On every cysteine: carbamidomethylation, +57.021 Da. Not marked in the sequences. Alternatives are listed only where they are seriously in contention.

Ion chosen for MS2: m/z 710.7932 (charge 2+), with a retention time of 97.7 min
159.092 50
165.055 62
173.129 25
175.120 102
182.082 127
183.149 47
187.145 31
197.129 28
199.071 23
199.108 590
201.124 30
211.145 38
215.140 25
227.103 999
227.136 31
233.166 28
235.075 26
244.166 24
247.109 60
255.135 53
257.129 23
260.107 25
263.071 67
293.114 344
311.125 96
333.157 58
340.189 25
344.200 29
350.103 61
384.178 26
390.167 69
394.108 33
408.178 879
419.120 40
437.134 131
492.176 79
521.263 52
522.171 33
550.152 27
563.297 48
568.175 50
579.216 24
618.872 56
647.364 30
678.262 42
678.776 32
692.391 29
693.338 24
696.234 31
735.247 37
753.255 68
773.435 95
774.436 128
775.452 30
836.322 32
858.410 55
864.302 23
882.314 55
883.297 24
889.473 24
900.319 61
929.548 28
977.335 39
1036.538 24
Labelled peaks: y(1) (182.082); y(2)-H2O (293.114); y(2) (311.125); int QGF (333.157); int IPE (340.189); int SM[Oxidation]D (350.103); y(3)-H2O (390.167); int M[Oxidation]DM (394.108); y(3) (408.178); b(4)-H2O (419.120); b(4) (437.134); y(4) (521.263); int M[Oxidation]DMQ (522.171); b(5) (568.175); b(6) (696.234); b(7)-H2O (735.247); b(7) (753.255); b(8)-CH4SO (836.322); b(8)-H2O (882.314); b(8)-NH3 (883.297); b(8) (900.319)
Likeliest peptide: SSM[Oxidation]DMQGFIPEY (98%)
Molecular formula: C61H89N13O22S2
Monoisotopic mass: 1419.5687 Da
Matched intensity: 41%
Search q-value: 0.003
Termini: one end was not made by the enzyme
Stretches of unproven order: S1-D4

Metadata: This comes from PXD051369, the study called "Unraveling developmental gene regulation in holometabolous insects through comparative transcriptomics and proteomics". Origin (species): Bombyx mori. The sample: material: whole animal; time: pupa, day 3 post-pupation; stage: pupa. Protein digestion was performed with trypsin. The instrument was Orbitrap Exploris 480, and the fragmentation method was HCD.